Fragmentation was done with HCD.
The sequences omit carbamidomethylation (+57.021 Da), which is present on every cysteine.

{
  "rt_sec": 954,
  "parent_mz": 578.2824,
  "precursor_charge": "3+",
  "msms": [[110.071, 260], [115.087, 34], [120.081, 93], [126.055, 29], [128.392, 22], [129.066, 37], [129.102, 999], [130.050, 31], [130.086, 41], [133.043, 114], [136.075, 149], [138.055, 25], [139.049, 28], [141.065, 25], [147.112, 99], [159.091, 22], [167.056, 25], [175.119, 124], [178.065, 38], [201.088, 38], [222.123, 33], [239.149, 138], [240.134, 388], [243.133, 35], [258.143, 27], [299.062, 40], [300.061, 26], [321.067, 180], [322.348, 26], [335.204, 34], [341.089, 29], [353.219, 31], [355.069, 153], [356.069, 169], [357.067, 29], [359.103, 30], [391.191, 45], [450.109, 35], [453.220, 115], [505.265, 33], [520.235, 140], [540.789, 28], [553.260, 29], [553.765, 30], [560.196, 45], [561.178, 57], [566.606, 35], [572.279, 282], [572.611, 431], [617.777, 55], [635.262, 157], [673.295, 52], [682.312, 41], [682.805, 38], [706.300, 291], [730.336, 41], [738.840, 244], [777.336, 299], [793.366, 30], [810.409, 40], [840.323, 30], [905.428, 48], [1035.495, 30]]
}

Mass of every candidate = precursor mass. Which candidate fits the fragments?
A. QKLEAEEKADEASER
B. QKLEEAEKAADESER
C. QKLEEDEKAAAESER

Candidate B. In terms of matched b and y ions, the counts are 9 for A, 11 for B and 7 for C.

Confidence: confident
Peak assignments: 175.119 = y_1, 391.191 = y_3, 520.235 = y_4, 635.262 = y_5, 706.300 = y_6, 777.336 = y_7, 905.428 = y_8, 453.220 = y_8 2+, 553.260 = y_10 2+, 617.777 = y_11 2+, 738.840 = y_13 2+, 673.295 = y_12-H2O 2+, 730.336 = y_13-NH3 2+, 239.149 = b_2-H2O, 240.134 = b_2-NH3, 120.081 = b_2-H2O 2+, 353.219 = b_3-NH3, 810.409 = b_7-H2O, 505.265 = b_9-H2O 2+, 540.789 = b_10-H2O 2+, 572.279 = p-H2O 3+, 572.611 = p-NH3 3+, 201.088 = EA internal, 243.133 = LE internal, 258.143 = EK internal, 553.765 = y_10 2+ M+1